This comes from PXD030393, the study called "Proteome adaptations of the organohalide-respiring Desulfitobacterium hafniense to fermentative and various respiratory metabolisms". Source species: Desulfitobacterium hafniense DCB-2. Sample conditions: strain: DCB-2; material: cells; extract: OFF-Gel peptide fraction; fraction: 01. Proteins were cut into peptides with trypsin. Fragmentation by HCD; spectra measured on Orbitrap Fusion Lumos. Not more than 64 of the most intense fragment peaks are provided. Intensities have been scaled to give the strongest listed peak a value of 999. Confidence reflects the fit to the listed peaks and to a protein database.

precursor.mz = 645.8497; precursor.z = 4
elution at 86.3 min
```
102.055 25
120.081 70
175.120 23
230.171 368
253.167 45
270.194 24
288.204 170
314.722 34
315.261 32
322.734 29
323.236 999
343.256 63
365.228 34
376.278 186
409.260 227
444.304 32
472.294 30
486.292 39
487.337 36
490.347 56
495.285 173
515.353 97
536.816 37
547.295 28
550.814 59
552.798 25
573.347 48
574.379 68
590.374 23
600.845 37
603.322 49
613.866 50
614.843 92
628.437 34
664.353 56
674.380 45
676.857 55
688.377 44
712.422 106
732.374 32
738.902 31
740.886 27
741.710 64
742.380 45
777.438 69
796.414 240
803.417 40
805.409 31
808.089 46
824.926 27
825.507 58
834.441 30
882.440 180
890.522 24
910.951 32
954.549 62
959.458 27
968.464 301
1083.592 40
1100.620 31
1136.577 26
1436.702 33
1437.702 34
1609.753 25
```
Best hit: (tmt)-ITERLEEQFTDGDGDLRK(tmt), 0.99
PTMs: a TMT 6/10/11-plex tag on the N-terminus and a TMT 6/10/11-plex tag on K18 | Molecular formula: C105[13C]8H184N28[15N]2O38 | Theoretical neutral mass: 2579.3597 Da | Mass error: +3.9 ppm | Intensity explained: 78% | Residues whose order the peaks leave open: L5-E6, L16-R17
Ions assigned: 323.24 y3(2+), 230.17 cleaved tag, 968.46 b15(2+), 796.41 b11(2+), 409.26 y5(2+), 376.28 y1, 882.44 b13(2+), 495.29 y7(2+), 712.42 b4-17, 515.35 y2-17, 614.84 b8(2+), 120.08 immonium F, 343.26 b1, 954.55 b6-17, 550.81 b7(2+), 825.51 b5-17, 676.86 y10(2+), 603.32 y9(2+), 573.35 b3, 688.38 b9(2+), 1083.59 b7-17, 486.29 b6(2+), 314.72 y3-17(2+), 628.44 y3-17, 365.23 b4(2+), 315.26 a1, 910.95 b14(2+), 732.37 y11-17(2+), 444.30 b2, 1100.62 b7, 738.90 b10(2+), 805.41 y12(2+), 824.93 b12(2+), 740.89 y11(2+), 959.46 b15-18(2+), 102.06 immonium E, 552.80 y8(2+), 270.19 int. RL